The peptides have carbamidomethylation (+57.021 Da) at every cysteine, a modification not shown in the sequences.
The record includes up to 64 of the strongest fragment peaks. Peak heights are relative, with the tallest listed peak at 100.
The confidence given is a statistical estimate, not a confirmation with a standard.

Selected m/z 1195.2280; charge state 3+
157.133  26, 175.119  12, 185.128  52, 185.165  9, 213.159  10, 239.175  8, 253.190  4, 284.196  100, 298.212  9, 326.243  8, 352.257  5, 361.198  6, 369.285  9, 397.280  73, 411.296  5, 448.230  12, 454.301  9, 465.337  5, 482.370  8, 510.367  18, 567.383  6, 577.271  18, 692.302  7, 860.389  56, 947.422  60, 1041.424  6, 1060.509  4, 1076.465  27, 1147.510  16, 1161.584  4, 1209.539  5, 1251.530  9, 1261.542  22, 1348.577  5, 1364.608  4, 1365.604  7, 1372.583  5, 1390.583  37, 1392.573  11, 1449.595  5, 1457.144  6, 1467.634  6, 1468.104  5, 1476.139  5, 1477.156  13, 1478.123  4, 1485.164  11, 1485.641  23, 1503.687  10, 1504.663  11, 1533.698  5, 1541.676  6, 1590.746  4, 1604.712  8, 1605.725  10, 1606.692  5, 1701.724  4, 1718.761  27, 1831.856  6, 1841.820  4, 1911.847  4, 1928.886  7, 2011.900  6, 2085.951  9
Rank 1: unidentified
Measured neutral mass: 3582.662 Da

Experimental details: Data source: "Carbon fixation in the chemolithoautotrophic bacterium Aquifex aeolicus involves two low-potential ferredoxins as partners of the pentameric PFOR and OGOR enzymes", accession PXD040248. Sample from Aquifex aeolicus. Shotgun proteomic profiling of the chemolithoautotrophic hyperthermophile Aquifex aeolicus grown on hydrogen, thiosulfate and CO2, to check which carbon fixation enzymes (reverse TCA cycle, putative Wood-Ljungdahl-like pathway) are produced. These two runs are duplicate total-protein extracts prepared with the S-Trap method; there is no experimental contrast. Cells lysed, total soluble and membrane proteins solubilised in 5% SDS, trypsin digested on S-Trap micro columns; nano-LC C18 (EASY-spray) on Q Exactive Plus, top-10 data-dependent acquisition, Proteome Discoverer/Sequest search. Experimental condition: strain: VF5; material: cells; medium: SME mineral medium with H2/CO2 and thiosulfate; time: late exponential phase; extract: soluble fraction. Cleavage enzyme: trypsin. Fragmentation was carried out by HCD.